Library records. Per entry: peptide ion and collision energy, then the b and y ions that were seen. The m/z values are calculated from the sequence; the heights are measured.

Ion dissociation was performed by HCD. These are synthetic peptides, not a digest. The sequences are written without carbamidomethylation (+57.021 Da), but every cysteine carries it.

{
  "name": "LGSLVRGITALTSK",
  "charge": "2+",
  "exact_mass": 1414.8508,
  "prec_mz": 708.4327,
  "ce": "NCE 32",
  "mass": [234.145, 1081.673, 335.193, 968.589, 1182.720, 147.113, 1269.753, 897.552, 484.798, 796.504, 626.398, 591.864, 448.277, 790.467, 620.361, 651.891, 519.314, 623.380, 541.340, 258.145, 171.113, 371.229, 946.568, 449.279, 579.864],
  "int": [100, 100, 85, 77, 70, 66, 34, 23, 21, 20, 19, 18, 16, 14, 13, 12, 11, 11, 10, 9, 5, 5, 5, 4, 4],
  "ion": ["y2", "b11", "y3", "b10", "b12", "y1", "b13", "b9", "b10(2+)", "b8", "b6", "b12(2+)", "y4", "y8", "y6", "y13(2+)", "y5", "y12(2+)", "b11(2+)", "b3", "b2", "b4", "y9", "b9(2+)", "y11(2+)"]
}

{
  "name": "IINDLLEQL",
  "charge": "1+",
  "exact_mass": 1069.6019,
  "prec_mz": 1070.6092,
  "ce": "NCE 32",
  "mass": [456.245, 569.329, 227.175, 341.218, 682.413, 260.160, 811.456, 389.203, 502.287, 939.515],
  "int": [100, 36, 21, 7, 7, 6, 4, 2, 2, 2],
  "ion": ["b4", "b5", "b2", "b3", "b6", "y2", "b7", "y3", "y4", "b8"]
}

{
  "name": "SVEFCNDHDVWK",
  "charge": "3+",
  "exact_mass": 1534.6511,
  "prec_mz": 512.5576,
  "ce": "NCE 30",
  "mass": [675.283, 187.108, 537.227, 610.761, 147.113, 333.192, 684.346, 913.416, 1073.447, 432.261, 547.287, 799.373, 457.212, 989.378, 316.150],
  "int": [100, 92, 82, 80, 75, 53, 41, 36, 35, 22, 22, 19, 17, 6, 4],
  "ion": ["y10(2+)", "b2", "y8(2+)", "y9(2+)", "y1", "y2", "y5", "y7", "y8", "y3", "y4", "y6", "y7(2+)", "b8", "b3"]
}

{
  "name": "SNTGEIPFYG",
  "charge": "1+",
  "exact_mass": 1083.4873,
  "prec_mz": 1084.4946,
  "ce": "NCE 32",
  "mass": [483.224, 489.194, 239.103, 386.171, 303.130, 202.082, 596.308, 602.278, 360.151, 699.331, 846.399, 1009.463],
  "int": [100, 43, 24, 17, 15, 11, 11, 10, 6, 1, 1, 1],
  "ion": ["y4", "b5", "y2", "y3", "b3", "b2", "y5", "b6", "b4", "b7", "b8", "b9"]
}